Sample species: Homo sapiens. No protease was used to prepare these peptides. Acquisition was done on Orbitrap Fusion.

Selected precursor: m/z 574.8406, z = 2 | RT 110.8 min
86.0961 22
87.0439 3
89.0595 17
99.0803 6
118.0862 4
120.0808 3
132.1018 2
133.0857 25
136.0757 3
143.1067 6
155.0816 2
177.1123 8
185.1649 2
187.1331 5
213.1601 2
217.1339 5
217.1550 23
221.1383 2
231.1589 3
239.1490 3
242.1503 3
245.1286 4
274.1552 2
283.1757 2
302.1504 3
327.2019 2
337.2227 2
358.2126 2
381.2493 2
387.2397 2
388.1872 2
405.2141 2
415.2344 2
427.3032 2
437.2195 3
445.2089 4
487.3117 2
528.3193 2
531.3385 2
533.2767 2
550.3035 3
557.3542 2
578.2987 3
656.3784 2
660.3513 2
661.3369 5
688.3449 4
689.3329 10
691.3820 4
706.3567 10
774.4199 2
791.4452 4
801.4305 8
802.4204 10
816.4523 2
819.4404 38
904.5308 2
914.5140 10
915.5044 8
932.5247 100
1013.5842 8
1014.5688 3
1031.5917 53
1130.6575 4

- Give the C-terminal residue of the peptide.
  It is valine (V).

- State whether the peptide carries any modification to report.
  No.

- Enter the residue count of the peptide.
  10 amino acid residues.

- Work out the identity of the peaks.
  m/z 118.0862: y1 +V
m/z 217.1550: y2 +V
m/z 242.1503: b2 +QL
m/z 405.2141: b3 +Y
m/z 706.3567: b6 +GPF
m/z 819.4404: b7 +L
m/z 932.5247: b8 +L
m/z 1031.5917: b9 +V
m/z 388.1872: b3-NH3
m/z 445.2089: b4-NH3
m/z 688.3449: b6-H2O
m/z 689.3329: b6-NH3
m/z 801.4305: b7-H2O
m/z 802.4204: b7-NH3
m/z 914.5140: b8-H2O
m/z 915.5044: b8-NH3
m/z 1013.5842: b9-H2O
m/z 1014.5688: b9-NH3
m/z 791.4452: a7
m/z 904.5308: a8
m/z 155.0816: internal GP
m/z 185.1649: internal LV-CO
m/z 213.1601: internal LV
m/z 217.1339: internal PF-CO
m/z 245.1286: internal PF
m/z 302.1504: internal GPF
m/z 358.2126: internal PFL
m/z 415.2344: internal GPFL
m/z 86.0961: imm(L/I)
m/z 120.0808: imm(F)
m/z 136.0757: imm(Y)

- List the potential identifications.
  QLYGPFLLVV (85%); else QLYGPFLIVV (15%)

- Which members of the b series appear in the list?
  b2, b3, b6, b7, b8 and b9.

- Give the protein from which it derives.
  Chromodomain-helicase-DNA-binding protein 1 (CHD1, O14646), residues 528 to 537 (other genes whose proteins hold it: 1).

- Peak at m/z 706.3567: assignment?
  m/z 706.3567 is labelled b6, which refers to the first 6 residues (QLYGPF), charge 1+.